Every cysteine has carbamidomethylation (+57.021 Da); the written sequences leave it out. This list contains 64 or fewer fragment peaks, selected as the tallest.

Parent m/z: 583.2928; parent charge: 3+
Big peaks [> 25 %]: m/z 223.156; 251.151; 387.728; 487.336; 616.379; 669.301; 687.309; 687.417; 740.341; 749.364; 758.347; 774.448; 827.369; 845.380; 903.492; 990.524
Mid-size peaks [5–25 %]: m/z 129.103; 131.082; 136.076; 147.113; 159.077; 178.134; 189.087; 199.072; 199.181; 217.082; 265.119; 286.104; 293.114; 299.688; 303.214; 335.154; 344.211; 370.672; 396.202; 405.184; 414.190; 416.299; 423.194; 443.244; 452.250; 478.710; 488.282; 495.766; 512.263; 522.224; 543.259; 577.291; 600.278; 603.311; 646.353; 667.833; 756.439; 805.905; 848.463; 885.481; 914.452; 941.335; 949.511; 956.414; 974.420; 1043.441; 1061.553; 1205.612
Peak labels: [(129.103, "y1-H2O"), (131.082, "int(SA-CO)"), (136.076, "Imm-Y"), (147.113, "y1"), (159.077, "int(SA)"), (189.087, "int(SE-CO)"), (199.072, "int(SE-H2O)"), (217.082, "int(SE)"), (223.156, "a2"), (251.151, "b2"), (265.119, "int(YE-CO)"), (293.114, "int(YE)"), (299.688, "y5-H2O++"), (303.214, "y2"), (335.154, "b6-H2O++"), (344.211, "y6++"), (370.672, "b7-H2O++"), (387.728, "y7++"), (396.202, "b3-H2O"), (414.190, "b8-H2O++"), (416.299, "y3"), (423.194, "b8++"), (443.244, "y8-H2O++"), (452.250, "y8++"), (478.710, "b9-H2O++"), (487.336, "y4"), (495.766, "y9++"), (522.224, "b10-H2O++"), (543.259, "b4"), (577.291, "p-H2O+++"), (600.278, "b5"), (603.311, "y12++"), (616.379, "y5"), (667.833, "y13++"), (669.301, "b6-H2O"), (687.309, "b6"), (687.417, "y6"), (740.341, "b7-H2O"), (749.364, "y14++"), (756.439, "y7-H2O"), (758.347, "b7"), (774.448, "y7"), (805.905, "y15++"), (827.369, "b8-H2O"), (845.380, "b8"), (885.481, "y8-H2O"), (903.492, "y8"), (956.414, "b9-H2O"), (974.420, "b9"), (990.524, "y9"), (1043.441, "b10-H2O"), (1061.553, "y10"), (1205.612, "y12")]
Proposed sequence: HLYEGSASESAEALRK [99%]
Modifications: none
Molecular formula: C74H118N22O27
Observed mass: 1746.857 Da

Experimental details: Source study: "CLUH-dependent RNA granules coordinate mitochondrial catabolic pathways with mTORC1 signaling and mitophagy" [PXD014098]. Sample origin: Mus musculus. Experimental condition: material: primary hepatocytes; genotype: liver-specific Cluh knockout. Peptides were generated by digestion with trypsin. The instrument was Q Exactive, and the fragmentation method was HCD.